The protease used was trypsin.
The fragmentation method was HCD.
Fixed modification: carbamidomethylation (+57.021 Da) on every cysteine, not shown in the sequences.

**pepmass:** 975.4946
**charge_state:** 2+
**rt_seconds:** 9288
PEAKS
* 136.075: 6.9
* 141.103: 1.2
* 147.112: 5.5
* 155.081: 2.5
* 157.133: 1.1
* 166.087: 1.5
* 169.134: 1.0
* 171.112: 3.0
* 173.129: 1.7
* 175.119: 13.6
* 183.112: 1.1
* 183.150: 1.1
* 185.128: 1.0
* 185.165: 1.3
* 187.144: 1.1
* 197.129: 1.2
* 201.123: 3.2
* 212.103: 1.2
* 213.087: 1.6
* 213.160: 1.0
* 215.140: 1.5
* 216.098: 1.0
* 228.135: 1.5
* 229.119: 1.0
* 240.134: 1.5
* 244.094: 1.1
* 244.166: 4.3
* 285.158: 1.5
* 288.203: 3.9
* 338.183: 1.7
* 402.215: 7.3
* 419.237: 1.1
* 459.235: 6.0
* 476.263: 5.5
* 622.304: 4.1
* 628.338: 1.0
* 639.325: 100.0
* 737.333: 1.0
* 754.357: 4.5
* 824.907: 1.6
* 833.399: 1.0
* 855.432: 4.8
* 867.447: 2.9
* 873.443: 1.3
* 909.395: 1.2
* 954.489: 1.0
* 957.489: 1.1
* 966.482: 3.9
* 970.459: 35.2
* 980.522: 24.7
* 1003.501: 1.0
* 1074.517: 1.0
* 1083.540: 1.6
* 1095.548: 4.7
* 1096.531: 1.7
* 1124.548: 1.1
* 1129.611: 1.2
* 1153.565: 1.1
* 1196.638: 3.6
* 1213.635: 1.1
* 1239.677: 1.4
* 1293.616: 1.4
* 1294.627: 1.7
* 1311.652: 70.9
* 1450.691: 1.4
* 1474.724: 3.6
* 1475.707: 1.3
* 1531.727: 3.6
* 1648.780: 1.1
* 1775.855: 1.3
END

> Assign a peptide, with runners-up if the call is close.
LGNPTRSEDLLDYGPFR (confidence 99%)

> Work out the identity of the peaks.
mz,ion
136.08,imm(Y)
155.08,int. GP
171.11,b2+
175.12,y1+
201.12,int. DL-CO
212.10,int. NP
229.12,int. DL
285.16,b3+
402.22,y3-NH3+
419.24,y3+
459.24,y4-NH3+
476.26,y4+
622.30,y5-NH3+
639.33,y5+
737.33,y6-NH3+
754.36,y6+
824.91,y14-NH3++
833.40,y14++
855.43,b8+
867.45,y7+
966.48,prec-H2O++
970.46,b9+
980.52,y8+
1083.54,b10+
1095.55,y9+
1196.64,b11+
1293.62,y11-H2O+
1294.63,b12-NH3+
1311.65,b12+
1450.69,y12-NH3+
1474.72,b13+
1531.73,b14+
1648.78,y14-NH3+
1775.86,b16+

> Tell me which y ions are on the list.
y1, y3, y4, y5, y6, y7, y8, y9 and y14.